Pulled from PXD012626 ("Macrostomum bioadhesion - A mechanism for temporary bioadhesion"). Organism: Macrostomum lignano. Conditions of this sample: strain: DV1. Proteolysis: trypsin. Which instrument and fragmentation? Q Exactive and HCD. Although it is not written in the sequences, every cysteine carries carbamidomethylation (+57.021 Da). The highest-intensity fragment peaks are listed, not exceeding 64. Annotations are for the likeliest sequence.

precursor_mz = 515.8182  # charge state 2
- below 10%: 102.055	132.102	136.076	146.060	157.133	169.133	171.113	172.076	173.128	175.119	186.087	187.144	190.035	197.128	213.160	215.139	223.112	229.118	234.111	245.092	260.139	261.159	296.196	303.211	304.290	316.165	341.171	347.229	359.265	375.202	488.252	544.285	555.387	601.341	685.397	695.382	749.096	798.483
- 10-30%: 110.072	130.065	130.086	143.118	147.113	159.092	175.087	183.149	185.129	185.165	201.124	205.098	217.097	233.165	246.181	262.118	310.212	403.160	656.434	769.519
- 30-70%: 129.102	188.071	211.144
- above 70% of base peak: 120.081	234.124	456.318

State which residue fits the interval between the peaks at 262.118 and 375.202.
Measured gap 113.084 versus residue mass 113.084: a match to leucine or isoleucine (L/I).

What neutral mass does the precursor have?
1029.622 Da = 2 × (m/z − 1.00728).

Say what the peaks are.
147.11 (y1 +K) | 246.18 (y2 +V) | 359.27 (y3 +L) | 456.32 (y4 +P) | 555.39 (y5 +V) | 656.43 (y6 +T) | 769.52 (y7 +L) | 262.12 (b2 +NF) | 375.20 (b3 +L) | 129.10 (y1-18) | 130.09 (y1-17) | 245.09 (b2-17) | 234.12 (a2) | 169.13 (internal VP-28) | 173.13 (internal TV-28) | 183.15 (internal PL-28) | 185.17 (internal LV-28) | 187.14 (internal LT-28) | 197.13 (internal VP) | 201.12 (internal TV) | 211.14 (internal PL) | 213.16 (internal LV) | 215.14 (internal LT) | 233.17 (internal FL-28) | 261.16 (internal FL) | 310.21 (internal VPL) | 120.08 (imm F)

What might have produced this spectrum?
1. NFLTVPLVK, probability 99%

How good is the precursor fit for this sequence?
A theoretical m/z of 515.8184 puts the error at -0.4 ppm.

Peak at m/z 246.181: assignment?
m/z 246.181 represents y2, namely the last 2 residues (VK), charge 1+.

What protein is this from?
UTP--glucose-1-phosphate uridylyltransferase (A0A1I8IKQ0), residues 532 to 540; it is shared, with other genes numbering 3.

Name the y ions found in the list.
y1, y2, y3, y4, y5, y6 and y7.